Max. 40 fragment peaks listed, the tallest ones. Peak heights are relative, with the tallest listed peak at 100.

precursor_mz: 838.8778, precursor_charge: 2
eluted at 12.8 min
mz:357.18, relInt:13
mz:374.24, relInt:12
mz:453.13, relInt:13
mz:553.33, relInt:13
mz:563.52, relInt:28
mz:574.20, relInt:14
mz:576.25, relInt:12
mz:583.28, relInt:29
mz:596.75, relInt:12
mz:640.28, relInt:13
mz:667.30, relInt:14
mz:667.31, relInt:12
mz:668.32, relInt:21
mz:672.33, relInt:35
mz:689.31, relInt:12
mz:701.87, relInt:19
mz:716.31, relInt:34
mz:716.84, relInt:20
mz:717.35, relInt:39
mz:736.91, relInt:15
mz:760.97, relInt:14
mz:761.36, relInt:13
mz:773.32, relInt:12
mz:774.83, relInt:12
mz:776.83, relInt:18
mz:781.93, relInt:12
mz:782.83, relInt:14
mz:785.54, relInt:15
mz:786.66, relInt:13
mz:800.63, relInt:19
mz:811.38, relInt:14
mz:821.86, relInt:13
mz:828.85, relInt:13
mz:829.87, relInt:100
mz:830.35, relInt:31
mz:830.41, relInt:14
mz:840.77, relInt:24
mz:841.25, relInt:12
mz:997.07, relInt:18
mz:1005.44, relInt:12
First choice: EDVKEAEDEEEKNL (prob. 99%)
Mods: none | Share of listed intensity explained: 40% | Cleavages seen: 7 of 13 | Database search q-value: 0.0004 | Source protein: Translational activator of cytochrome c oxidase 1 (Taco1, Q8K0Z7) | Position in protein: 213-226 | Order taken from the database: E1-D2, K4-A6, E7-D8
Fragment ions:
mz:357.18, relInt:13, label:none
mz:374.24, relInt:12, label:y3
mz:453.13, relInt:13, label:none
mz:553.33, relInt:13, label:none
mz:563.52, relInt:28, label:none
mz:574.20, relInt:14, label:none
mz:576.25, relInt:12, label:none
mz:583.28, relInt:29, label:b5-H2O
mz:596.75, relInt:12, label:none
mz:640.28, relInt:13, label:none
mz:667.30, relInt:14, label:none
mz:667.31, relInt:12, label:y11 2+
mz:668.32, relInt:21, label:none
mz:672.33, relInt:35, label:b6
mz:689.31, relInt:12, label:none
mz:701.87, relInt:19, label:none
mz:716.31, relInt:34, label:b12 2+
mz:716.84, relInt:20, label:y12 2+
mz:717.35, relInt:39, label:none
mz:736.91, relInt:15, label:none
mz:760.97, relInt:14, label:none
mz:761.36, relInt:13, label:y6
mz:773.32, relInt:12, label:b13 2+
mz:774.83, relInt:12, label:none
mz:776.83, relInt:18, label:none
mz:781.93, relInt:12, label:none
mz:782.83, relInt:14, label:none
mz:785.54, relInt:15, label:none
mz:786.66, relInt:13, label:none
mz:800.63, relInt:19, label:none
mz:811.38, relInt:14, label:none
mz:821.86, relInt:13, label:none
mz:828.85, relInt:13, label:none
mz:829.87, relInt:100, label:parent-H2O 2+
mz:830.35, relInt:31, label:parent-NH3 2+
mz:830.41, relInt:14, label:none
mz:840.77, relInt:24, label:none
mz:841.25, relInt:12, label:none
mz:997.07, relInt:18, label:none
mz:1005.44, relInt:12, label:y8

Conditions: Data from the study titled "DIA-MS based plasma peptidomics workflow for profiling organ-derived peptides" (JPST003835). Derived from Mus musculus. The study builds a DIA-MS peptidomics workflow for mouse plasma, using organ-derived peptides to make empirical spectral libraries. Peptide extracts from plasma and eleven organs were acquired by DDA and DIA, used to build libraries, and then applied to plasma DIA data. The sample: material: liver; extract: endogenous peptide extract. Which protease was used? None; the peptides were measured undigested. Spectrometer: timsTOF HT.